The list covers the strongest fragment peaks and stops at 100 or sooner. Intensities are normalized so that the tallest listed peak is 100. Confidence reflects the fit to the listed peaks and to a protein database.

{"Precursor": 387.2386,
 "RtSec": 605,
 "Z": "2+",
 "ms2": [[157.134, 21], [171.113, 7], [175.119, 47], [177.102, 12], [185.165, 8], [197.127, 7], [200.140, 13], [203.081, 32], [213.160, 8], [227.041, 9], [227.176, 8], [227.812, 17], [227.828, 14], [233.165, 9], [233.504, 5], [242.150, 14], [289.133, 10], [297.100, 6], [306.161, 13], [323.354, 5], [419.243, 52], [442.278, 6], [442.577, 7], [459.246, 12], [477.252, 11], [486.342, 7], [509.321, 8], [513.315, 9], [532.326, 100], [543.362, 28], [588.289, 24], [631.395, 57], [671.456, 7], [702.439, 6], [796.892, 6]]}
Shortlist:
#1 AAVLLMR [confident, 99%]
PTMs: none
Formula: C34H64N10O8S
Theoretical neutral mass: 772.4629 Da
Matched intensity: 55%
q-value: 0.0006
Precursor neutral mass: 772.463 Da
Order not fixed by the main ion series: none
Assigned peaks:
- y4, 532.33
- y5, 631.40
- y3, 419.24
- y1, 175.12
- b3, 242.15
- y2, 306.16
- y2-NH3, 289.13
- internal VL-CO, 185.17
- internal VL, 213.16
- internal LL, 227.18
- internal AV, 171.11
- y6, 702.44

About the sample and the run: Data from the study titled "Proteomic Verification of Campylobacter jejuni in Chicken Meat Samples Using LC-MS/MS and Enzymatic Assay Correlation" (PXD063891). Sample details: material: bacterial colonies isolated from retail chicken meat; medium: selective agar, microaerobic, 37 °C; extract: whole-cell lysate, in-gel trypsin digest. Peptides were produced with trypsin as the protease. Run on Orbitrap Exploris 240.